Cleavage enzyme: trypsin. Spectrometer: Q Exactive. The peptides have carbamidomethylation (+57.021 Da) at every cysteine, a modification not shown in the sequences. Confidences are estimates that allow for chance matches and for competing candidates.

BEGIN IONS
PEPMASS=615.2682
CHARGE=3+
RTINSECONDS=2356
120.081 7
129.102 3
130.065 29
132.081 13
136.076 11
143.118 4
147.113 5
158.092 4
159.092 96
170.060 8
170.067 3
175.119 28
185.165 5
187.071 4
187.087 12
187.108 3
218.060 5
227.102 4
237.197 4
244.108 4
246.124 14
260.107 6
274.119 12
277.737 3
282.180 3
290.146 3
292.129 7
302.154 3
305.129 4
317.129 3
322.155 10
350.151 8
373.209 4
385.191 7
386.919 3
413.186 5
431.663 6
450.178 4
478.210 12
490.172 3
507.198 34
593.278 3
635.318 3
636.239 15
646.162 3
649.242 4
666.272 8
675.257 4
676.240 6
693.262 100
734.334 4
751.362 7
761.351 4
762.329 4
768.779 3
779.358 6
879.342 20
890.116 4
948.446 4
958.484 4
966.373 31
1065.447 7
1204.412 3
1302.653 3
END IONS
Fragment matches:
y1 +R 175.119
y2 +D 290.146
y3 +C 450.178
y4 +G 507.198
y5 +E 636.239
y6 +G 693.262
y7 +W 879.342
y8 +S 966.373
y9 +V 1065.447
b2 +WY 350.151
b3 +Q 478.210
b5 +MG 666.272
b6 +I 779.358
y1-NH3 158.092
y4-NH3 490.172
y6-H2O 675.257
y6-NH3 676.240
y7-NH3^2 431.663
b5-NH3 649.242
b6-H2O 761.351
b6-NH3 762.329
a2 322.155
a6 751.362
internal GE 187.071
internal VS 187.108
internal GC 218.060
internal WG 244.108
internal SW-CO 246.124
internal QM 260.107
internal SW 274.119
internal YQ 292.129
internal MGI 302.154
internal QMG 317.129
imm Y 136.076
imm W 159.092
Rank 1: WYQMGIVSWGEGCDR - 99%
Theoretical neutral mass: 1842.7818 Da
Precursor mass error: +0.5 ppm
Neutral mass: 1842.783 Da
Stretches of unproven order: W1-Y2, M4-G5